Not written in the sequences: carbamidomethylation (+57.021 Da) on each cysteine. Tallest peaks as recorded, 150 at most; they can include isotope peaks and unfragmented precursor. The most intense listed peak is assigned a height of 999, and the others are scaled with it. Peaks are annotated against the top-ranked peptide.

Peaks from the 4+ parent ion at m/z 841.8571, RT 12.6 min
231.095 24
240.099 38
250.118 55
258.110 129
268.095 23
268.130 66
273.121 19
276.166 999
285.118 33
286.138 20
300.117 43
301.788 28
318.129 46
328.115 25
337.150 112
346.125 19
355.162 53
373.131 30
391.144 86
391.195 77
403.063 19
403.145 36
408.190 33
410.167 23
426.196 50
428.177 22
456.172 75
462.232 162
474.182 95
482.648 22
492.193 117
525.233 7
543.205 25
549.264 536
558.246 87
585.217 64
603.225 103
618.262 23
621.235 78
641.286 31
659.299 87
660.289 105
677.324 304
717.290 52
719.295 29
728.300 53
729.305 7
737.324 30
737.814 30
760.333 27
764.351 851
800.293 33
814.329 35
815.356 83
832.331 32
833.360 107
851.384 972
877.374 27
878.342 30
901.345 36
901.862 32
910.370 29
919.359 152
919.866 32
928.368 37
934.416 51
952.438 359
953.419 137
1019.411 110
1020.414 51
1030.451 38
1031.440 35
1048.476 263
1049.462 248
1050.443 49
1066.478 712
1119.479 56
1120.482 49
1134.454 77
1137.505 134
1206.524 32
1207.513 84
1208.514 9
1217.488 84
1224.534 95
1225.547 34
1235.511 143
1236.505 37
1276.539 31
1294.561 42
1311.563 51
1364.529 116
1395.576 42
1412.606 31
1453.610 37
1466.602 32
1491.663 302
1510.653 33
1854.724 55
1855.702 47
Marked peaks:
258.110 b3-H2O
268.130 internal PTS-H2O
273.121 internal SAN
276.166 y2
286.138 internal PTS
300.117 internal TDT-H2O
318.129 internal TDT
328.115 internal DTE-H2O
346.125 internal DTE
373.131 b4-H2O
391.144 b4
391.195 y3
403.145 internal DTEG
426.196 y8^2+
462.232 y4
474.182 b5-H2O
492.193 b5
525.233 y10-NH3^2+
549.264 y5
603.225 b6-H2O
621.235 b6
659.299 y6-H2O
660.289 y6-NH3
677.324 y6
764.351 y7
833.360 y8-H2O
851.384 y8
877.374 y26^3+
919.359 b10-H2O
928.368 b19^2+
934.416 y9-H2O
952.438 y9
1030.451 y31^3+
1048.476 y10-H2O
1049.462 y21^2+
1066.478 y10
1137.505 y11
1206.524 y12-H2O
1207.513 y12-NH3
1208.514 y12-NH3 M+1
1224.534 y12
1225.547 y12 M+1
1294.561 y13-NH3
1311.563 y13
1364.529 b14-H2O
1395.576 y14-NH3
1412.606 y14
1453.610 b15
1491.663 y15-H2O
1855.702 b19
Suggested sequence: SSTDTEGGTTSDKDAGEDTPTSSANTSSQSADTR (confidence 99%)
Modifications: none
Monoisotopic mass: 3363.3942 Da
Mass error: +1.5 ppm
Share of listed intensity explained: 78%
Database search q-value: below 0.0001
Species: Sordaria macrospora
Observed mass: 3363.399 Da

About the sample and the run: This sample is of Sordaria macrospora origin. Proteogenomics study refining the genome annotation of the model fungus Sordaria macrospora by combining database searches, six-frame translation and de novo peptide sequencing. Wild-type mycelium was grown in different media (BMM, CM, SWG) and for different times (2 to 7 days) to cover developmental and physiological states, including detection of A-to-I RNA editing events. The sample: strain: R19027 (wild type); genotype: wild type; genome: PRJNA391581; material: mycelium; time: 7 days; medium: BMM liquid medium; method: trypsin digestion, pH 8. The digest was prepared with trypsin.